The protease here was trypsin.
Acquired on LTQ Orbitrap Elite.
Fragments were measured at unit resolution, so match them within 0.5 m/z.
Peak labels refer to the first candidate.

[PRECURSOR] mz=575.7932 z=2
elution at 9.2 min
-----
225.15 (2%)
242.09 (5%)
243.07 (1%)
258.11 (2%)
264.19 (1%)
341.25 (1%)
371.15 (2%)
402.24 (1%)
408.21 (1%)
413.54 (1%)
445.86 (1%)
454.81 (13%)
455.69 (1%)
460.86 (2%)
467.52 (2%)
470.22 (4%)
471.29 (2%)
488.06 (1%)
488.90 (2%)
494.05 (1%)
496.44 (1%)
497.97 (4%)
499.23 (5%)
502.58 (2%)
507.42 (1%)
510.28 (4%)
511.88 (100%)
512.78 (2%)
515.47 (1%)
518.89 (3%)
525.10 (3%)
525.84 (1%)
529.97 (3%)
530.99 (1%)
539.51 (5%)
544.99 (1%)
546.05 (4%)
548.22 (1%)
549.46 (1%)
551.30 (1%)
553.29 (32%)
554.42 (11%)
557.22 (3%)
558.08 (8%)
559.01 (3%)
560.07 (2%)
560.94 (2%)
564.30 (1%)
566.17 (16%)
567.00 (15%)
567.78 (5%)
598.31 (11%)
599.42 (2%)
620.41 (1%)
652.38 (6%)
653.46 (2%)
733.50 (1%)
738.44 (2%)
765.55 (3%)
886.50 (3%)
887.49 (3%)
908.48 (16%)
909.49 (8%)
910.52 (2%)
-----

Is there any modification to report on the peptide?
Yes. The peptide carries the following: carbamidomethylation on C4.

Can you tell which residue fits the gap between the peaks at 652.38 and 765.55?
Measured gap 113.17 versus residue mass 113.08: a match to leucine or isoleucine (L/I).

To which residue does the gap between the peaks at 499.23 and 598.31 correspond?
Peak-to-peak difference 99.08; matches valine (V), residue mass 99.07.

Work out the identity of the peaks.
- 499.23: b(5)
- 511.88: y(9)++
- 553.29: y(5)
- 554.42: y(5) M+1
- 598.31: b(6)
- 599.42: b(6) M+1
- 652.38: y(6)
- 653.46: y(6) M+1
- 765.55: y(7)
- 908.48: y(8)-NH3
- 909.49: y(8)-NH3 M+1

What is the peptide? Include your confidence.
GAPC[Carbamidomethyl]LVPGSHR (0.99)

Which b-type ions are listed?
b5 and b6.

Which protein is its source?
Phytanoyl-CoA dioxygenase (Tb09.160.5320, Q38EL9), residues 222 to 232.

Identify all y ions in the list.
y5, y6, y7 and y9.

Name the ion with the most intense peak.
The m/z 511.88 peak is y(9)++, meaning the last 9 residues (PCLVPGSHR), charge 2+.